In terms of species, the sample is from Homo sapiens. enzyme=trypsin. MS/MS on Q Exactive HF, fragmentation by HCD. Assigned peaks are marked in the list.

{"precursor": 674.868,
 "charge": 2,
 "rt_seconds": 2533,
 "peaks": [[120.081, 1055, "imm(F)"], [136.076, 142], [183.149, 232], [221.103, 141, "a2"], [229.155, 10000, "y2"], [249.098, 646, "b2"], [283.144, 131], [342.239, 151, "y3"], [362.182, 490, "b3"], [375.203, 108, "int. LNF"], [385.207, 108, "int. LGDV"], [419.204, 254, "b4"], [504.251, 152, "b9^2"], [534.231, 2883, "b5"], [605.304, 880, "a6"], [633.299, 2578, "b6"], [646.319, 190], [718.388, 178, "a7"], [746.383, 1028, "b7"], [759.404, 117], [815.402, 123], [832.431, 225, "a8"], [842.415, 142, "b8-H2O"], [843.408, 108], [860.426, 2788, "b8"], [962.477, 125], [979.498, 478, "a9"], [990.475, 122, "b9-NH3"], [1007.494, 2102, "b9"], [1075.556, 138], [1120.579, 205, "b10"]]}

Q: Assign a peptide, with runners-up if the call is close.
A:
  (-17.03)-QHLGDVLNFLPL | 99%

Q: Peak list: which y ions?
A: y2 and y3.

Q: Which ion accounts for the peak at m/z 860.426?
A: That's b8 at m/z 860.426, in other words the first 8 residues (QHLGDVLN), charge 1+.

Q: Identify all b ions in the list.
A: b2, b3, b4, b5, b6, b7, b8, b9 and b10.